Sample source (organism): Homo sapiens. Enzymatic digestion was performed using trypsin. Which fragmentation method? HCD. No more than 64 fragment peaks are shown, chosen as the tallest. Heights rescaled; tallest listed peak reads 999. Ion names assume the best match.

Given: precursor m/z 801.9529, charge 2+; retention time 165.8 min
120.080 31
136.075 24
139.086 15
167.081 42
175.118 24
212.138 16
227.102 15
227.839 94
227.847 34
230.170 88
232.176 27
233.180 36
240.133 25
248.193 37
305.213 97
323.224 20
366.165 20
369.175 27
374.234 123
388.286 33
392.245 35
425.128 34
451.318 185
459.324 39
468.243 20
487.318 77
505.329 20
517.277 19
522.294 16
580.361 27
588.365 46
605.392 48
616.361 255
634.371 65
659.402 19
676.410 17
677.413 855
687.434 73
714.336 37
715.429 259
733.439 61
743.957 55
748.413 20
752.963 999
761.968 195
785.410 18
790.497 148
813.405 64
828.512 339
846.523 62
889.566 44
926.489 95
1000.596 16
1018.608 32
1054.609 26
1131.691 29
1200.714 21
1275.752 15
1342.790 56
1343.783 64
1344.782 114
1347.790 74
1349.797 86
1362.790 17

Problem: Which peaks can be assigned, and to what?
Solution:
451.318 y1 +K[TMTpro]
580.361 y2 +E
677.413 y3 +P
790.497 y4 +I
889.566 y5 +V
1018.608 y6 +E
1131.691 y7 +L
714.336 b3 +[TMTpro]-S[Phospho]LE
813.405 b4 +V
926.489 b5 +I
659.402 y3-H2O
1000.596 y6-H2O
487.318 b2-H3PO4
616.361 b3-H3PO4
715.429 b4-H3PO4
828.512 b5-H3PO4
1054.609 b7-H3PO4
785.410 a4
752.963 prec-H3PO4^2
227.102 int PE
305.213 whole tag

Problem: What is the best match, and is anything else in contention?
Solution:
  [TMTpro]-S[Phospho]LEVIPEK[TMTpro], 99%

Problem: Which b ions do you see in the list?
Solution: b3, b4 and b5.

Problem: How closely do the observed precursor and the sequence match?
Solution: Theoretical m/z = 801.9536, thus error = -0.9 ppm.

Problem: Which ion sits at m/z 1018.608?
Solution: The ion at m/z 1018.608 is y6, corresponding to the last 6 residues (EVIPEK), charge 1+.

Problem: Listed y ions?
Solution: y1, y2, y3, y4, y5, y6 and y7.